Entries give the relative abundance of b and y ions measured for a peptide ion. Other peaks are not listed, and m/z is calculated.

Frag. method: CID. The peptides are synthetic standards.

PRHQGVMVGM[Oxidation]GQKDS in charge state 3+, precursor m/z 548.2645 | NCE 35
221.077[37] <y(2)>
254.161[25] <b(2)>
260.143[37] <b(4)++>
288.654[123] <b(5)++>
338.188[604] <b(6)++>
341.147[37] <y(6)++>
349.172[62] <y(3)>
369.658[37] <y(7)++>
391.220[99] <b(3)>
403.708[999] <b(7)++>
419.192[136] <y(8)++>
453.242[962] <b(8)++>
477.230[49] <y(4)>
481.753[247] <b(9)++>
484.712[185] <y(9)++>
519.279[160] <b(4)>
534.252[148] <y(5)>
555.271[37] <b(10)++>
576.300[74] <b(5)>
583.781[49] <b(11)++>
626.787[37] <y(12)++>
647.811[407] <b(12)++>
675.369[259] <b(6)>
681.287[111] <y(6)>
695.316[62] <y(13)++>
711.858[308] <b(13)++>
738.309[666] <y(7)>
769.372[271] <b(14)++>
773.367[25] <y(14)++>
806.409[148] <b(7)>
837.377[234] <y(8)>
905.477[74] <b(8)>
962.499[25] <b(9)>
968.418[185] <y(9)>
1124.507[12] <y(11)>

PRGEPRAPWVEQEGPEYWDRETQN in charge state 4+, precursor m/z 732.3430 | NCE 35
362.167[12] <y(3)>
474.712[12] <y(7)++>
530.599[12] <b(14)+++>
573.812[24] <b(10)++>
605.964[107] <b(16)+++>
638.333[12] <b(11)++>
647.311[24] <y(5)>
660.318[250] <b(17)+++>
669.291[24] <y(10)++>
702.363[24] <b(12)++>
722.345[48] <b(18)+++>
760.687[48] <b(19)+++>
762.338[59] <y(6)>
766.884[71] <b(13)++>
795.395[119] <b(14)++>
812.721[83] <b(20)+++>
855.735[428] <b(21)+++>
861.469[12] <b(8)>
889.418[357] <b(22)+++>
891.737[12] <y(22)+++>
908.442[155] <b(16)++>
932.104[999] <b(23)+++>
948.417[48] <y(7)>
989.974[107] <b(17)++>
1111.480[12] <y(8)>

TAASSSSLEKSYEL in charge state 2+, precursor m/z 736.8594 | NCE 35
244.129[10] <b(3)>
261.145[70] <y(2)>
331.161[40] <b(4)>
418.193[20] <b(5)>
424.208[40] <y(3)>
441.234[30] <y(7)++>
481.743[20] <b(10)++>
484.750[10] <y(8)++>
505.225[40] <b(6)>
511.240[40] <y(4)>
525.259[20] <b(11)++>
528.266[20] <y(9)++>
571.782[50] <y(10)++>
592.257[100] <b(7)>
606.791[140] <b(12)++>
615.298[30] <y(11)++>
639.335[190] <y(5)>
650.817[150] <y(12)++>
671.312[999] <b(13)++>
686.336[60] <y(13)++>
705.341[150] <b(8)>
768.377[150] <y(6)>
834.384[130] <b(9)>
881.461[80] <y(7)>
962.479[110] <b(10)>
968.494[120] <y(8)>
1049.511[140] <b(11)>
1055.526[90] <y(9)>
1142.558[80] <y(10)>
1212.574[460] <b(12)>
1229.590[60] <y(11)>
1300.627[30] <y(12)>
1341.617[50] <b(13)>

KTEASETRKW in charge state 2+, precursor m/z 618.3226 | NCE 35
230.150[30] <b(2)>
323.656[20] <b(6)++>
333.192[60] <y(2)>
359.193[20] <b(3)>
403.711[10] <y(6)++>
430.230[70] <b(4)>
439.230[40] <y(7)++>
452.230[40] <b(8)++>
489.293[30] <y(3)>
503.751[120] <y(8)++>
516.278[999] <b(9)++>
517.262[100] <b(5)>
554.275[659] <y(9)++>
590.341[300] <y(4)>
646.304[100] <b(6)>
719.383[120] <y(5)>
747.352[20] <b(7)>
806.416[280] <y(6)>
877.453[370] <y(7)>
903.453[160] <b(8)>
1006.495[370] <y(8)>
1031.548[20] <b(9)>
1107.543[290] <y(9)>

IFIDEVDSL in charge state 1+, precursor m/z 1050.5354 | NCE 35
374.244[30] <b(3)>
489.271[200] <b(4)>
562.272[60] <y(5)>
618.313[350] <b(5)>
677.299[130] <y(6)>
717.382[959] <b(6)>
790.383[210] <y(7)>
832.409[969] <b(7)>
919.441[999] <b(8)>
937.451[60] <y(8)>

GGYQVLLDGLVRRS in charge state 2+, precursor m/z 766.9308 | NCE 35
262.151[10] <y(2)>
278.114[10] <b(3)>
401.730[20] <y(7)++>
406.172[50] <b(4)>
505.241[100] <b(5)>
514.814[10] <y(9)++>
564.348[20] <y(10)++>
618.325[110] <b(6)>
628.378[30] <y(11)++>
636.359[30] <b(12)++>
687.426[999] <y(6)>
709.909[20] <y(12)++>
714.410[280] <b(13)++>
731.409[200] <b(7)>
802.453[20] <y(7)>
846.436[200] <b(8)>
1271.711[20] <b(12)>

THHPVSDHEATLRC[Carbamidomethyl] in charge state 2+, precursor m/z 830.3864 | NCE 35
239.114[30] <b(2)>
376.173[270] <b(3)>
448.234[10] <y(3)>
549.281[20] <y(4)>
572.294[40] <b(5)>
620.318[50] <y(5)>
642.804[170] <y(11)++>
711.333[999] <y(12)++>
741.366[80] <b(13)++>
749.361[30] <y(6)>
774.353[160] <b(7)>
779.863[50] <y(13)++>
886.420[340] <y(7)>
911.412[10] <b(8)>
1001.447[30] <y(8)>
1040.454[40] <b(9)>
1088.479[100] <y(9)>
1111.492[40] <b(10)>
1187.547[70] <y(10)>
1284.600[929] <y(11)>
1421.659[70] <y(12)>

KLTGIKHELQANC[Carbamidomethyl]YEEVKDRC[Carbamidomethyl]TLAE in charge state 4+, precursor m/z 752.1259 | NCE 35
219.098[10] <y(2)>
242.186[30] <b(2)>
343.234[20] <b(3)>
375.184[10] <y(6)++>
383.564[20] <b(10)+++>
400.255[20] <b(4)>
433.229[20] <y(4)>
445.258[50] <b(12)+++>
454.272[60] <b(8)++>
496.745[70] <y(8)++>
498.601[30] <b(13)+++>
504.905[20] <y(12)+++>
510.814[150] <b(9)++>
513.340[80] <b(5)>
546.279[130] <y(9)++>
552.956[20] <b(14)+++>
558.248[20] <y(13)+++>
574.843[120] <b(10)++>
593.260[30] <y(5)>
596.263[50] <y(14)+++>
610.362[140] <b(11)++>
619.942[30] <y(15)+++>
638.984[100] <b(16)+++>
641.434[110] <b(6)>
662.628[30] <y(16)+++>
667.383[80] <b(12)++>
672.007[50] <b(17)+++>
675.322[40] <y(11)++>
700.323[90] <y(17)+++>
714.705[20] <b(18)+++>
743.337[300] <y(18)+++>
756.854[20] <y(12)++>
778.493[40] <b(7)>
789.023[240] <y(19)+++>
805.081[30] <b(20)+++>
828.930[80] <b(14)++>
831.721[90] <y(20)+++>
836.869[50] <y(13)++>
858.425[40] <b(21)+++>
864.388[150] <y(7)>
869.416[70] <y(21)+++>
888.423[190] <y(22)+++>
892.107[70] <b(22)+++>
893.451[320] <b(15)++>
893.890[140] <y(14)++>
907.536[60] <b(8)>
922.106[969] <y(23)+++>
929.409[170] <y(15)++>
929.802[559] <b(23)+++>
953.481[290] <b(24)+++>
957.973[370] <b(16)++>
959.800[999] <y(24)+++>
992.483[130] <y(8)>
993.438[310] <y(16)++>
1007.507[200] <b(17)++>
1020.620[50] <b(9)>
1049.980[270] <y(17)++>
1071.554[10] <b(18)++>
1091.551[40] <y(9)>
1114.502[150] <y(18)++>
1148.679[10] <b(10)>
1183.031[160] <y(19)++>
1219.716[20] <b(11)>
1220.594[30] <y(10)>
1247.078[20] <y(20)++>
1349.637[20] <y(11)>

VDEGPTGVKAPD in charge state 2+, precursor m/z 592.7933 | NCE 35
215.103[90] <b(2)>
231.098[589] <y(2)>
302.135[200] <y(3)>
344.145[60] <b(3)>
392.714[70] <y(8)++>
401.167[60] <b(4)>
421.224[20] <y(9)++>
430.230[549] <y(4)>
442.230[10] <b(9)++>
477.748[60] <b(10)++>
485.746[240] <y(10)++>
498.219[20] <b(5)>
526.275[290] <b(11)++>
529.298[100] <y(5)>
543.259[50] <y(11)++>
586.320[70] <y(6)>
656.289[40] <b(7)>
687.367[30] <y(7)>
755.357[340] <b(8)>
784.420[300] <y(8)>
841.441[240] <y(9)>
883.452[160] <b(9)>
954.489[999] <b(10)>
970.484[90] <y(10)>
1085.511[30] <y(11)>

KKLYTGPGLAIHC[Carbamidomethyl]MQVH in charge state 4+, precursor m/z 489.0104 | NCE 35
156.077[90] <y(1)>
255.145[20] <y(2)>
308.811[30] <y(7)+++>
317.700[20] <b(5)++>
332.490[30] <y(8)+++>
337.641[70] <y(5)++>
346.211[40] <b(6)++>
370.281[20] <b(3)>
381.569[10] <b(11)+++>
383.204[20] <y(3)>
389.192[20] <y(10)+++>
394.737[20] <b(7)++>
406.171[90] <y(6)++>
421.543[999] <y(11)+++>
423.248[30] <b(8)++>
427.256[60] <b(12)+++>
440.550[230] <y(12)+++>
462.713[80] <y(7)++>
474.232[140] <y(13)+++>
480.599[559] <b(13)+++>
498.231[100] <y(8)++>
514.244[30] <y(4)>
515.308[30] <b(10)++>
524.279[20] <b(14)+++>
528.587[10] <y(14)+++>
533.345[20] <b(4)>
554.773[80] <y(9)++>
566.965[70] <b(15)+++>
571.850[20] <b(11)++>
583.284[230] <y(10)++>
599.988[40] <b(16)+++>
608.980[120] <y(16)+++>
631.810[559] <y(11)++>
634.392[50] <b(5)>
640.380[30] <b(12)++>
660.321[210] <y(12)++>
674.275[160] <y(5)>
691.414[80] <b(6)>
710.845[20] <y(13)++>
785.915[20] <b(14)++>
792.377[10] <y(14)++>
811.334[30] <y(6)>
849.945[60] <b(15)++>

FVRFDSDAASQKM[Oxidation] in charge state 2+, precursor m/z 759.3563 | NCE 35
294.148[150] <y(2)>
403.245[50] <b(3)>
422.207[50] <y(3)>
469.722[30] <b(8)++>
505.241[50] <b(9)++>
509.239[200] <y(4)>
548.757[70] <b(10)++>
550.314[40] <b(4)>
580.276[120] <y(5)>
612.786[30] <b(11)++>
636.288[90] <y(11)++>
651.313[579] <y(6)>
665.341[629] <b(5)>
676.833[180] <b(12)++>
685.822[140] <y(12)++>
752.373[60] <b(6)>
853.372[370] <y(8)>
867.400[999] <b(7)>
938.437[340] <b(8)>
968.399[30] <y(9)>
1009.474[959] <b(9)>
1096.506[390] <b(10)>
1115.467[70] <y(10)>
1224.564[929] <b(11)>
1352.659[180] <b(12)>